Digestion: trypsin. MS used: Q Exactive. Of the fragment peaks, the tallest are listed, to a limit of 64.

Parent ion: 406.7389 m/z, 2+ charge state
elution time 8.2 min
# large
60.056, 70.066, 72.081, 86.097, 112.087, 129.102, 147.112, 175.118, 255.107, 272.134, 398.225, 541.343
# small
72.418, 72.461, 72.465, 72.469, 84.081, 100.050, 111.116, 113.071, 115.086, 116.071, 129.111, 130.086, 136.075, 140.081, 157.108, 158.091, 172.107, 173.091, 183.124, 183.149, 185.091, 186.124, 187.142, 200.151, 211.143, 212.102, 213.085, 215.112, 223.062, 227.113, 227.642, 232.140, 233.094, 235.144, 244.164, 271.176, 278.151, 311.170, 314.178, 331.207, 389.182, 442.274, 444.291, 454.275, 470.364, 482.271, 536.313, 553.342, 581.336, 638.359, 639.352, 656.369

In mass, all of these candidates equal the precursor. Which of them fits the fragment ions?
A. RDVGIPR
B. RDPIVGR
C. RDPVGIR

Select B (RDPIVGR). Matched b and y ions stand at 7 for A, 11 for B and 7 for C.

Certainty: 99%
Peaks accounted for: 175.118 (y1), 232.140 (y2), 331.207 (y3), 444.291 (y4), 541.343 (y5), 271.176 (y5^2), 656.369 (y6), 272.134 (b2), 482.271 (b4), 581.336 (b5), 638.359 (b6), 157.108 (y1-H2O), 158.091 (y1-NH3), 215.112 (y2-NH3), 314.178 (y3-NH3), 255.107 (b2-NH3), 311.170 (b6-NH3^2), 129.111 (a1), 454.275 (a4), 553.342 (a5), 398.225 (precursor-NH3^2), 183.149 (PI-CO internal), 185.091 (DP-CO internal), 211.143 (PI internal), 213.085 (DP internal), 70.066 (imm P), 72.081 (imm V), 86.097 (imm L/I), 112.087 (imm R-NH3)